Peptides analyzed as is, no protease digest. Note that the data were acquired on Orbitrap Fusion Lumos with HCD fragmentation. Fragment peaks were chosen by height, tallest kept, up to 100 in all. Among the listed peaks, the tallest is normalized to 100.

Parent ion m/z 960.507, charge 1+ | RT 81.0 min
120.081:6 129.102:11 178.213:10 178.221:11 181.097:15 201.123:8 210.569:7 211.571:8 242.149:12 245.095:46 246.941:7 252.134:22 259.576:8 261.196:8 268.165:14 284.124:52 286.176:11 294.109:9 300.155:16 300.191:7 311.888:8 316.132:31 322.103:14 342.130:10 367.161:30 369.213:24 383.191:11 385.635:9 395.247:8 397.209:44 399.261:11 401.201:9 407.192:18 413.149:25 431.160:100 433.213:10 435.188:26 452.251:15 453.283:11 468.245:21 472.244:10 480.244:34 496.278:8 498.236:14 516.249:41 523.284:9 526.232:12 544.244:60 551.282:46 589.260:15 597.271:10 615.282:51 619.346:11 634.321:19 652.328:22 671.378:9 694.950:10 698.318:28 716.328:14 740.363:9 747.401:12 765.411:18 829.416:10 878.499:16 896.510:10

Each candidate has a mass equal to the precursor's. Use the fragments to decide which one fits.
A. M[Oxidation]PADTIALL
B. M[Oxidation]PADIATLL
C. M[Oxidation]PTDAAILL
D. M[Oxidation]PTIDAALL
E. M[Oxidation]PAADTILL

M[Oxidation]PADIATLL, listed as B.

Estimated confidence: 0.99
Annotated peaks: b2 at 245.095 | b3 at 316.132 | b4 at 431.160 | b5 at 544.244 | b6 at 615.282 | b7 at 716.328 | b8 at 829.416 | y4-H2O at 399.261 | b2-CH4SO at 181.097 | b3-CH4SO at 252.134 | b4-CH4SO at 367.161 | b4-H2O at 413.149 | b5-CH4SO at 480.244 | b5-H2O at 526.232 | b6-CH4SO at 551.282 | b6-H2O at 597.271 | b7-CH4SO at 652.328 | b7-H2O at 698.318 | b8-CH4SO at 765.411 | a5 at 516.249 | p-CH4SO at 896.510 | int(IAT-H2O) at 268.165 | int(PAD) at 284.124 | int(IAT) at 286.176 | int(ADI) at 300.155 | int(PADI) at 397.209 | int(DIAT) at 401.201 | int(PADIA) at 468.245